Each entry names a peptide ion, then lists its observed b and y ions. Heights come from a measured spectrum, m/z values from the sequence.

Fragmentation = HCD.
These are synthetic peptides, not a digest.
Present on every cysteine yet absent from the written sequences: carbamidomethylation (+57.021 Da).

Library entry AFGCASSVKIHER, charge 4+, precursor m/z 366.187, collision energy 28
175.119|180 = y1
219.113|140 = b2
221.114|40 = y3^2+
276.134|30 = b3
277.656|30 = y4^2+
290.171|20 = y7^3+
304.162|110 = y2
319.182|20 = y8^3+
341.703|220 = y5^2+
391.238|160 = y6^2+
396.205|120 = y10^3+
415.212|30 = y11^3+
434.754|370 = y7^2+
436.165|60 = b4
441.220|460 = y3
464.235|20 = y12^3+
478.270|709 = y8^2+
507.202|10 = b5
513.788|999 = y9^2+
554.305|579 = y4
593.803|150 = y10^2+
622.314|320 = y11^2+
682.399|430 = y5
781.468|90 = y6
868.500|70 = y7
955.532|60 = y8
1026.569|30 = y9

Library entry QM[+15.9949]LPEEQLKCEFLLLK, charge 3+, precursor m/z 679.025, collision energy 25
147.113|30 = y1
260.197|30 = y2
276.101|50 = b2
373.281|10 = y3
389.185|30 = b3
525.804|30 = y8^2+
582.346|20 = y9^2+
633.433|10 = y5
646.376|20 = y10^2+
710.897|60 = y11^2+
762.476|10 = y6
775.418|60 = y12^2+
823.945|999 = y13^2+
880.487|260 = y14^2+
888.439|10 = b14^2+
922.507|50 = y7
954.004|20 = y15^2+
985.466|10 = b8
1050.602|20 = y8

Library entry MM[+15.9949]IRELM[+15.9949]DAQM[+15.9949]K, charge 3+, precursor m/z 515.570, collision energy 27
147.113|180 = y1
279.083|197 = b2
294.148|115 = y2
304.639|16 = y5^2+
339.159|82 = b5^2+
378.157|49 = y6^2+
392.167|16 = b3
395.701|98 = b6^2+
422.207|65 = y3
469.219|115 = b7^2+
493.244|262 = y4
526.732|197 = b8^2+
548.268|33 = b4
562.251|49 = b9^2+
577.271|229 = y9^2+
608.271|508 = y5
633.813|999 = y10^2+
677.311|131 = b5
707.330|720 = y11^2+
755.306|98 = y6
790.395|131 = b6
937.430|33 = b7
1052.457|33 = b8
1123.495|33 = b9

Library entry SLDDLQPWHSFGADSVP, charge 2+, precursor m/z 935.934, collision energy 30
116.071|999 = y1
201.123|559 = b2
215.139|150 = y2
316.150|380 = b3
431.177|739 = b4
544.261|569 = b5
672.320|589 = b6
785.352|310 = b14^2+
828.868|260 = b15^2+
1199.548|330 = y11
1656.729|170 = b15

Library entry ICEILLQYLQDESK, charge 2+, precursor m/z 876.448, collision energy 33
147.113|20 = y1
234.145|110 = y2
274.122|400 = b2
363.187|60 = y3
403.165|999 = b3
478.214|160 = y4
516.249|390 = b4
606.273|200 = y5
629.333|140 = b5
719.357|240 = y6
742.417|40 = b6
870.475|10 = b7
882.420|310 = y7
1010.479|230 = y8
1033.539|20 = b8
1123.563|470 = y9
1236.647|370 = y10
1349.731|140 = y11
1478.774|150 = y12
1638.804|20 = y13

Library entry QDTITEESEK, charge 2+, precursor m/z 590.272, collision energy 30
147.113|100 = y1
244.093|130 = b2
276.155|30 = y2
345.140|70 = b3
363.187|140 = y3
418.206|10 = y7^2+
492.230|130 = y4
621.273|230 = y5
722.320|999 = y6
835.404|200 = y7
936.452|290 = y8
1051.479|90 = y9